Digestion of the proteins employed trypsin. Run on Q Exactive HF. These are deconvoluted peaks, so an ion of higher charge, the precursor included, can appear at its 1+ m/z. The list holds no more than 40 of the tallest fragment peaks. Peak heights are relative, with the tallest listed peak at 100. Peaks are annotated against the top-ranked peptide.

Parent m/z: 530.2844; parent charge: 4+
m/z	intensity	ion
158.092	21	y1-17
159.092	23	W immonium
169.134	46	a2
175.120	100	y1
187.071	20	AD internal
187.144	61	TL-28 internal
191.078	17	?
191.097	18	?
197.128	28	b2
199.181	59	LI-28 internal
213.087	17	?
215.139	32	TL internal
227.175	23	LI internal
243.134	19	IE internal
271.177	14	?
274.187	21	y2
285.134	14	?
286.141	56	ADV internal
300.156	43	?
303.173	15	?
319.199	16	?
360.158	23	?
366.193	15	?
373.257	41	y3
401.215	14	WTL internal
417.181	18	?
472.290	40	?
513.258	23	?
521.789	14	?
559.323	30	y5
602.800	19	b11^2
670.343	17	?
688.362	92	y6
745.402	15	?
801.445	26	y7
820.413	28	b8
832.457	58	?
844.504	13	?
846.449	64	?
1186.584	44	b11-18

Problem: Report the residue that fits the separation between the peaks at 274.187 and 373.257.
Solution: The separation is 99.070, consistent with valine (V) at residue mass 99.068.

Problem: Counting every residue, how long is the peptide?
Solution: 19 amino acid residues.

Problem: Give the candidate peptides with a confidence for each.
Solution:
  PVAAIC(+57.02)HAPWTLIEADVVR (0.99)

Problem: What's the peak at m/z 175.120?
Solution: m/z 175.120 is identified as y1, representing the last residue (R), charge 1+.

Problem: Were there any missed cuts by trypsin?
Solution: None present.